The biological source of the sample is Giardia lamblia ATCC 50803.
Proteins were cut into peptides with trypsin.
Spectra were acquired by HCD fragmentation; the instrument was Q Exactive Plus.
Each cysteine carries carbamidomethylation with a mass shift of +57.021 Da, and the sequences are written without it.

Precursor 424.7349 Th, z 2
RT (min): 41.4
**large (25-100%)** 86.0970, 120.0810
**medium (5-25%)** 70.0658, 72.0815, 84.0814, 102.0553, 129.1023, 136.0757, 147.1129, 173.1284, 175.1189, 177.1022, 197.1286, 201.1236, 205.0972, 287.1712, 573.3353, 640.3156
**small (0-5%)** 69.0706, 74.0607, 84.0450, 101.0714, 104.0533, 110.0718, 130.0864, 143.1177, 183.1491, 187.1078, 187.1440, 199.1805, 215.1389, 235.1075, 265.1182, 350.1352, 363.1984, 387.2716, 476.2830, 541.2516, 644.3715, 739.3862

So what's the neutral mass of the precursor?
847.455 Da, the result of (m/z minus 1.00728) times 2.

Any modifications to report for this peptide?
No modification to report.

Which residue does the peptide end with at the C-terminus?
Arginine (R).

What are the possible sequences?
GFAPLTSR (confidence 98%)

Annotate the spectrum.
[(70.0658, "immonium P"), (74.0607, "immonium T"), (86.0970, "immonium L/I"), (120.0810, "immonium F"), (175.1189, "y1"), (177.1022, "a2"), (187.1440, "int(LT-CO)"), (197.1286, "int(LT-H2O)"), (205.0972, "b2"), (215.1389, "int(LT)"), (287.1712, "y5++"), (363.1984, "y3"), (476.2830, "y4"), (573.3353, "y5"), (644.3715, "y6")]

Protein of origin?
Tubulin beta chain (P05304, Giardia intestinalis), residues 269 to 276; the same sequence is also encoded elsewhere (other genes: 3).

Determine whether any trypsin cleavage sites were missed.
Zero.

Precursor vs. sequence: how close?
That is an error of +0.1 ppm, since the calculated m/z is 424.7349.